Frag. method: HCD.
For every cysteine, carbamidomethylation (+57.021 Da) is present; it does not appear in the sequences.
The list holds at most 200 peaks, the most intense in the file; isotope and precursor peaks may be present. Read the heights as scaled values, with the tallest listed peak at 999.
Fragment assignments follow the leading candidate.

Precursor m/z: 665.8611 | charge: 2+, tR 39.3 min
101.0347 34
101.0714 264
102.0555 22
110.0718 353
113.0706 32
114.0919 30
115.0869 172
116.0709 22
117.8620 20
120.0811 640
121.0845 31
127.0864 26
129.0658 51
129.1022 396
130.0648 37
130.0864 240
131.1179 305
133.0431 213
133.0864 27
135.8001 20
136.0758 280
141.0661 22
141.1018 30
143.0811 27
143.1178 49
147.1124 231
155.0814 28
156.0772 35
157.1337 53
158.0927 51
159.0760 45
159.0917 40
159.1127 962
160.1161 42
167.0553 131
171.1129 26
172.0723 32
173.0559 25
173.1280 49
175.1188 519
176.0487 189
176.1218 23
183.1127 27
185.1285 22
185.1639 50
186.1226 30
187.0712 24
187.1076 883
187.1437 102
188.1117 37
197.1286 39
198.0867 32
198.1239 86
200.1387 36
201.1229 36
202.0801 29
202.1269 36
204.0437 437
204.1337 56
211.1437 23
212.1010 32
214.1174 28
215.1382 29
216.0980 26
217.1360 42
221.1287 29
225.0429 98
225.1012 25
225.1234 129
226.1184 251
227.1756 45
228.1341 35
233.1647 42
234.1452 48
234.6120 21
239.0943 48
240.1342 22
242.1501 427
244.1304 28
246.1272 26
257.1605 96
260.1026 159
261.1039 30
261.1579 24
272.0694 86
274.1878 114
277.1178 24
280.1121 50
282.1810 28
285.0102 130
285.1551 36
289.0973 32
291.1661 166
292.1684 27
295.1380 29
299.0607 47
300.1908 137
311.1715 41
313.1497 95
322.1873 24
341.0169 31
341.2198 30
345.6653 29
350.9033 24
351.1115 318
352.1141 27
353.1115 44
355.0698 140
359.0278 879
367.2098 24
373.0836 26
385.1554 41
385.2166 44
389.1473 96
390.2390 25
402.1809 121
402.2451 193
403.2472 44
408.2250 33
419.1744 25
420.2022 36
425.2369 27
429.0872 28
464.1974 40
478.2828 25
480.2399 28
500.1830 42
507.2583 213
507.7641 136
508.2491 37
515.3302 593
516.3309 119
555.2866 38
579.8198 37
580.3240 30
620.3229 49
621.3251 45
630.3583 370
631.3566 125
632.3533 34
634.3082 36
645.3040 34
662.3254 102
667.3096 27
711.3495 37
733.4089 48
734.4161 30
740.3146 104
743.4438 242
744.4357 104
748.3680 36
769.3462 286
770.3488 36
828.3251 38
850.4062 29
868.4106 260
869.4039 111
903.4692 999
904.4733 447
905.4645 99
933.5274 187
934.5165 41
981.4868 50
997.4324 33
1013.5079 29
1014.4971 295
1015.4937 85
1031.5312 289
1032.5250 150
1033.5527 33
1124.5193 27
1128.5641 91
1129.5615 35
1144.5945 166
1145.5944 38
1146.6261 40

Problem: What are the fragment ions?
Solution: 101.0714 -> immonium Q, 133.0431 -> immonium C(cam), 158.0927 -> y1-NH3, 159.1127 -> a2, 160.1161 -> a2 M+1, 175.1188 -> y1, 176.1218 -> y1 M+1, 187.1076 -> b2, 188.1117 -> b2 M+1, 257.1605 -> y2-NH3, 274.1878 -> y2, 282.1810 -> b3-H2O, 300.1908 -> b3, 341.2198 -> internal-VLQ, 385.2166 -> y3-NH3, 389.1473 -> internal-CLD, 402.1809 -> internal-LQC, 402.2451 -> y3, 403.2472 -> y3 M+1, 507.2583 -> y8-H2O^2, 507.7641 -> y8-H2O^2 M+1, 515.3302 -> y4, 516.3309 -> y4 M+1, 630.3583 -> y5, 631.3566 -> y5 M+1, 743.4438 -> y6, 903.4692 -> y7, 904.4733 -> y7 M+1, 1013.5079 -> y8-H2O, 1014.4971 -> y8-NH3, 1015.4937 -> y8-NH3 M+1, 1031.5312 -> y8

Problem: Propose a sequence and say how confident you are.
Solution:
- SVLQCLDIQVR 99%

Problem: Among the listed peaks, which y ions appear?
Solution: y1, y2, y3, y4, y5, y6, y7 and y8.